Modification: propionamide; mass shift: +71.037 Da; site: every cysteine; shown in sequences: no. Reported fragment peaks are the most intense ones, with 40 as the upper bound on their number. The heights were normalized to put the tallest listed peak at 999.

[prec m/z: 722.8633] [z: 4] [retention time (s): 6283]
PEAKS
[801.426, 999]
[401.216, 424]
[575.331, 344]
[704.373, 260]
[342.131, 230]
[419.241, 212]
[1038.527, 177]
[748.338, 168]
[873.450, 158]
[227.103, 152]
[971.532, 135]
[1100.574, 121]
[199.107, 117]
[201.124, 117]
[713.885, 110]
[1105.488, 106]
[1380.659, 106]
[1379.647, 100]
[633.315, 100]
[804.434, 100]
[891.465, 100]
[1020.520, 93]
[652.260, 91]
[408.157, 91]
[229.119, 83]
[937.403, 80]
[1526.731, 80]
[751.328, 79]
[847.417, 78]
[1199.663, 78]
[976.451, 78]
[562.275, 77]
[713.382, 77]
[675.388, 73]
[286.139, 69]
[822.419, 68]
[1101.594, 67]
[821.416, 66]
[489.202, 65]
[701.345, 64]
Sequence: VPFALFESFPEDFYVEGLPEGVPFR
Estimated confidence: 0.99
Precursor error: +4.6 ppm | Share of listed intensity explained: 77% | Bond coverage: 12 of 24 | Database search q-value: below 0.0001 | Organism: Homo sapiens | Measured neutral mass: 2887.424 Da
What each peak is: y3+ (419.241), y5+ (575.331), y6+ (704.373), y7+ (801.426), y7++ (401.216), y9+ (971.532), y10+ (1100.574), b6+ (675.388), b7+ (804.434), b8+ (891.465), b9+ (1038.527), b12+ (1379.647), b13+ (1526.731), b8-H2O+ (873.450), b9-H2O+ (1020.520), internal PE-CO (199.107), internal VE-CO (201.124), internal PE (227.103), internal VE (229.119), internal VEG (286.139), internal PED (342.131), internal FPED (489.202), internal PEDFY (652.260), internal PEDFYV (751.328), b12+ iso1 (1380.659)

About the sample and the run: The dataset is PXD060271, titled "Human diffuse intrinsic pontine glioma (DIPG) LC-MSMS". Sample: Homo sapiens. Protease for the digest: trypsin. Instrument: Q Exactive HF, HCD.